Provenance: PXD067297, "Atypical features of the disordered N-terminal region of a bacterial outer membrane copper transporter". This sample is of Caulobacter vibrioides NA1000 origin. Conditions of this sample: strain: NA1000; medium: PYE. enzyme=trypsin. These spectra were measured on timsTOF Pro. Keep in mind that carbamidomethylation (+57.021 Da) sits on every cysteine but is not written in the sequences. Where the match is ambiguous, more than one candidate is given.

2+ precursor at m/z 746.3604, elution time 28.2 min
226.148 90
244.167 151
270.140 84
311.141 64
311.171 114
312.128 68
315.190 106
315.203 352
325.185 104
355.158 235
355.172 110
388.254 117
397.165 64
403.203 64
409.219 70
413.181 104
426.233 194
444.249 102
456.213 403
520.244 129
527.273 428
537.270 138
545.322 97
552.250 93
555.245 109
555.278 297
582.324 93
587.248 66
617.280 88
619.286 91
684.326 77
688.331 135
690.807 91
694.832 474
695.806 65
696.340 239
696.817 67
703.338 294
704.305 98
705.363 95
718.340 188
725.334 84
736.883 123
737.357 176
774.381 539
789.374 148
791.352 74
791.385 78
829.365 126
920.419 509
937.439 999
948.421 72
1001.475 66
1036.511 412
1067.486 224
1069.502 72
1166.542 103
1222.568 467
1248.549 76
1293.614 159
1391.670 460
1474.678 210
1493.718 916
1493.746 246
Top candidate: TPAGEVYACVEAPK
Match probability: 99%
Molecular formula: C65H102N16O22S
Theoretical neutral mass: 1490.7075 Da
Error: -0.9 ppm
Share of listed intensity explained: 48%
Bond coverage: 9 of 13
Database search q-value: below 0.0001
Order not fixed by the main ion series: T1-P2, G4-E5, C9-V10, P13-K14
Interpreted peaks: 244.17 y2 +PK; 315.20 y3 +A; 444.25 y4 +E; 703.34 y6 +CV; 774.38 y7 +A; 937.44 y8 +Y; 1036.51 y9 +V; 1222.57 y11 +GE; 1293.61 y12 +A; 270.14 b3 +TPA; 456.21 b5 +GE; 555.28 b6 +V; 718.34 b7 +Y; 789.37 b8 +A; 1248.55 b12; 426.23 y4-H2O; 920.42 y8-NH3; 537.27 b6-H2O; 737.36 parent-H2O++; 355.16 internal PAGE